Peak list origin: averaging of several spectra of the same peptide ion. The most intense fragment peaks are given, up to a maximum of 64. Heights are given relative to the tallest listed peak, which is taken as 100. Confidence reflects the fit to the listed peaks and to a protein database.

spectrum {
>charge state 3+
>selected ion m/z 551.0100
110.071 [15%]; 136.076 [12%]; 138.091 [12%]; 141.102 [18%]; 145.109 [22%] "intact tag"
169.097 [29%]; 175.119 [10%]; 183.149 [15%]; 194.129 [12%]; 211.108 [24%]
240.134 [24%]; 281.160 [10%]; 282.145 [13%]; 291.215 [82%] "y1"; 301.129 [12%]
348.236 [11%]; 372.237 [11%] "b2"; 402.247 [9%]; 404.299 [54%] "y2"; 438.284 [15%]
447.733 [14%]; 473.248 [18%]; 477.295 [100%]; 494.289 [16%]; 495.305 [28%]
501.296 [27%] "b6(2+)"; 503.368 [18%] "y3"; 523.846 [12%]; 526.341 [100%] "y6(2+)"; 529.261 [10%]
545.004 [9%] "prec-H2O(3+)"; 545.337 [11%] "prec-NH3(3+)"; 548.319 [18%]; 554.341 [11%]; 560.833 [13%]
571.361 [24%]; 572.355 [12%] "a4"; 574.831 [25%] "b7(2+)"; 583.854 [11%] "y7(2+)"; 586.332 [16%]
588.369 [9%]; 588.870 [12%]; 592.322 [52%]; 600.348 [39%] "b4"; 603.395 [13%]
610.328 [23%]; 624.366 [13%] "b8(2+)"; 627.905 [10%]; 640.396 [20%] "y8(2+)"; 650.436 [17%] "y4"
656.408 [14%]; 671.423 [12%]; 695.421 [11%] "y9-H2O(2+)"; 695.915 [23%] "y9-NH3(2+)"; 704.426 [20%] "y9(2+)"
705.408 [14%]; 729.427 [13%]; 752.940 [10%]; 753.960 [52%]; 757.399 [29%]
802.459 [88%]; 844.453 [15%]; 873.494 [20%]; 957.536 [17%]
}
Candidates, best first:
- [iTRAQ4plex]-VQIDK[iTRAQ4plex]EFVLK[iTRAQ4plex] - very high, 99%
Mods: an iTRAQ 4-plex tag on the N-terminus, an iTRAQ 4-plex tag on K5 and an iTRAQ 4-plex tag on K10 | Formula: C69[13C]9H131N16[15N]3O19 | Theoretical neutral mass: 1650.0082 Da | Matched intensity: 36% | Backbone bonds with an ion: 8 of 9

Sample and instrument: Taxonomy: Plasmodium falciparum. Fragmentation technique: HCD.